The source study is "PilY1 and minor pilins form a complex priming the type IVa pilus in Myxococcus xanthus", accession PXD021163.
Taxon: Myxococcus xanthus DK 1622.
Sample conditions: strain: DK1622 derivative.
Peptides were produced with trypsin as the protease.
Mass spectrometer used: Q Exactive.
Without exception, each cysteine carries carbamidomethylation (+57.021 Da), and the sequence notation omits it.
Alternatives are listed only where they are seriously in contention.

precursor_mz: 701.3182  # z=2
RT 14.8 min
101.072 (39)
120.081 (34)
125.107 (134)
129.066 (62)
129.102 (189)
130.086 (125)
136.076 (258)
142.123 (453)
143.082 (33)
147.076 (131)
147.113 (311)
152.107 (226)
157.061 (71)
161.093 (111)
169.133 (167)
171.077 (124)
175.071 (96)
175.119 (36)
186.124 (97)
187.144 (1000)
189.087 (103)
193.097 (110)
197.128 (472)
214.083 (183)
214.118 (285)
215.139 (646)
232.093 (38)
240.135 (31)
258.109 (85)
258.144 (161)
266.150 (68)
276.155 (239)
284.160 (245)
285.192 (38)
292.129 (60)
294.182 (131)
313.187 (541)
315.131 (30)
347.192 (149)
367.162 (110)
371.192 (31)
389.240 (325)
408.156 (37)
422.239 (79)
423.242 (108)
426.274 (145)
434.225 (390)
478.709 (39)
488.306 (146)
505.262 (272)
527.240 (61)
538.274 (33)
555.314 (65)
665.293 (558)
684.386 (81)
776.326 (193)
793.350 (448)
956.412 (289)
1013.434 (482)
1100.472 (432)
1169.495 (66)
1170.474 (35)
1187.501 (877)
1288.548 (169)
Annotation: 147.113 (y1), 276.155 (y2), 347.192 (y3), 434.225 (y4), 505.262 (y5), 665.293 (y6), 793.350 (y7), 956.412 (y8), 478.709 (y8++), 1013.434 (y9), 1100.472 (y10), 1187.501 (y11), 1288.548 (y12), 215.139 (b2), 129.102 (y1-H2O), 130.086 (y1-NH3), 258.144 (y2-H2O), 776.326 (y7-NH3), 1169.495 (y11-H2O), 1170.474 (y11-NH3), 197.128 (b2-H2O), 284.160 (b3-H2O), 371.192 (b4-H2O), 187.144 (a2), 147.076 (int. SS-CO), 157.061 (int. SS-H2O), 161.093 (int. TS-CO), 171.077 (int. TS-H2O), 175.071 (int. SS), 189.087 (int. TS), 214.083 (int. SSG-H2O), 232.093 (int. SSG), 292.129 (int. YQ), 101.072 (imm Q), 136.076 (imm Y)
Plausible peptides:
#1 LTSSGYQCASAEK: 0.99
Mods: only the fixed ones
Chemical formula: C57H92N16O23S
Calculated monoisotopic mass: 1400.6242 Da
Precursor error: -1.7 ppm
Cleavages seen: 12 of 12
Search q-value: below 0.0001
Protein's organism: Myxococcus xanthus
Measured neutral mass: 1400.622 Da
Order not fixed by the main ion series: none